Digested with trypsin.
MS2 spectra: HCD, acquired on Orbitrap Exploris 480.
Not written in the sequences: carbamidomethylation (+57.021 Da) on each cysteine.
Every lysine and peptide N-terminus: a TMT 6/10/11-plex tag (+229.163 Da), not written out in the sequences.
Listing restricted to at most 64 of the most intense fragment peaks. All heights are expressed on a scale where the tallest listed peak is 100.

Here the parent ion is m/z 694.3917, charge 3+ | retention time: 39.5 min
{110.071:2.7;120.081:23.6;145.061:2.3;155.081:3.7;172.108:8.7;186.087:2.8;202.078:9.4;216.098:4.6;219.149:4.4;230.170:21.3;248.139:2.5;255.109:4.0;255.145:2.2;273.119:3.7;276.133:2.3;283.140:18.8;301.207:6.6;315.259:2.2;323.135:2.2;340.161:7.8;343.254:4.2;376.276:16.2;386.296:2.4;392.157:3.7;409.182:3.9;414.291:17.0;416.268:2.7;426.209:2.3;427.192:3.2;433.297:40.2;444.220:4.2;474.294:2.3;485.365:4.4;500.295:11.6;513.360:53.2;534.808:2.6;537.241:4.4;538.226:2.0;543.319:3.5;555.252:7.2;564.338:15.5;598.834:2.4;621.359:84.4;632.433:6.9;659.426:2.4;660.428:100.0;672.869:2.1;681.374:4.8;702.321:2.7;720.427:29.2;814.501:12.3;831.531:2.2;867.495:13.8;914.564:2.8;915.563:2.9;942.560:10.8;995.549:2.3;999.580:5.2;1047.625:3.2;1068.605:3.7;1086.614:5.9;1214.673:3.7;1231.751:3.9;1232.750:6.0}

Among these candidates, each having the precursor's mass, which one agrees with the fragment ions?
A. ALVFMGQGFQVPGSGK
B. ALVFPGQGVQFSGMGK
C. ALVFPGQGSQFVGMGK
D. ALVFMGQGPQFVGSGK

Choice C (ALVFPGQGSQFVGMGK).

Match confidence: 99%
Peak identities: 660.428 b4; 621.359 y4; 513.360 b3; 433.297 y2; 720.427 y5; 120.081 Imm-F; 230.170 whole tag; 283.140 internal-PGQ; 414.291 b2; 376.276 y1; 564.338 y3; 867.495 y6; 814.501 b6; 942.560 b7; 340.161 internal-PGQG; 555.252 internal-PGQGSQ; 632.433 a4; 301.207 b1; 1086.614 b9; 999.580 b8; 216.098 internal-SQ; 485.365 a3; 255.109 internal-QGS-H2O; 155.081 internal-PG; 1068.605 b9-H2O; 273.119 internal-QGS; 1214.673 b10; 427.192 internal-PGQGS; 915.563 a7 isotope; 914.564 a7; 186.087 internal-GQ; 416.268 y2-NH3; 248.139 internal-QF-CO; 386.296 a2; 276.133 internal-QF; 145.061 internal-GS; 995.549 y7